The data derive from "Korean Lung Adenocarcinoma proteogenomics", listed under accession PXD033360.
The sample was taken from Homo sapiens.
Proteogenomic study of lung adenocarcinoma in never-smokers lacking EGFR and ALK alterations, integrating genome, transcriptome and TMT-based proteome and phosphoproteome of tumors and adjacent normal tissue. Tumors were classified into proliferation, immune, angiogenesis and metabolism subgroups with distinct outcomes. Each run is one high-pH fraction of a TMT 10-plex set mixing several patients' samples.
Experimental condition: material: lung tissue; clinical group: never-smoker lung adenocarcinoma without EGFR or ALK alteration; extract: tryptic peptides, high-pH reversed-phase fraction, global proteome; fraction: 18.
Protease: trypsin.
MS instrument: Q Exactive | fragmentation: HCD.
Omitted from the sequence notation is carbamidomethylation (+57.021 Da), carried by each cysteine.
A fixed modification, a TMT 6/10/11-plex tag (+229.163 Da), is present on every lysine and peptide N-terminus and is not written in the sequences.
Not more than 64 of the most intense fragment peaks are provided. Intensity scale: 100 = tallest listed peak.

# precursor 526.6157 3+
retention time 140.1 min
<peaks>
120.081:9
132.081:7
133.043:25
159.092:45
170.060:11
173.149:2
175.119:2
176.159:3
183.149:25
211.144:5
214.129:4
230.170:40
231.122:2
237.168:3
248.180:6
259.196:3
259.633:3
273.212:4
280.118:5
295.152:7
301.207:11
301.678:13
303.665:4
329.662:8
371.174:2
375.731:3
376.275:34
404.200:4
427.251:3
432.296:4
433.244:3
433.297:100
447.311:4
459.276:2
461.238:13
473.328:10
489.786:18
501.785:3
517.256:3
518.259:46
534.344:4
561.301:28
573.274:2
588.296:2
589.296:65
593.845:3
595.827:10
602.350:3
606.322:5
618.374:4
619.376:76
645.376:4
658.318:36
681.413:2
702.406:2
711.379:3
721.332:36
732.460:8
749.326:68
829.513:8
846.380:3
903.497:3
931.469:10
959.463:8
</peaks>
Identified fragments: 376.275 -> y1 | 433.297 -> y2 | 619.376 -> y3 | 732.460 -> y4 | 829.513 -> y5 | 301.207 -> b1 | 461.238 -> b2 | 518.259 -> b3 | 589.296 -> b4 | 749.326 -> b5 | 846.380 -> b6 | 959.463 -> b7 | 602.350 -> y3-NH3 | 301.678 -> y3-NH3²⁺ | 273.212 -> a1 | 433.244 -> a2 | 561.301 -> a4 | 721.332 -> a5 | 931.469 -> a7 | 183.149 -> int. PL-CO | 211.144 -> int. PL | 371.174 -> int. CPL | 133.043 -> imm C(cam) | 159.092 -> imm W | 230.170 -> tag ion
Candidate peptides:
#1 ACGACPLWGK (prob. 99%)
Theoretical neutral mass: 1576.8260 Da
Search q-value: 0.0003
From protein: Complement component C7 (C7, P10643)
Location: 772-781
Organism: Homo sapiens
Measured neutral mass: 1576.825 Da
Stretches of unproven order: none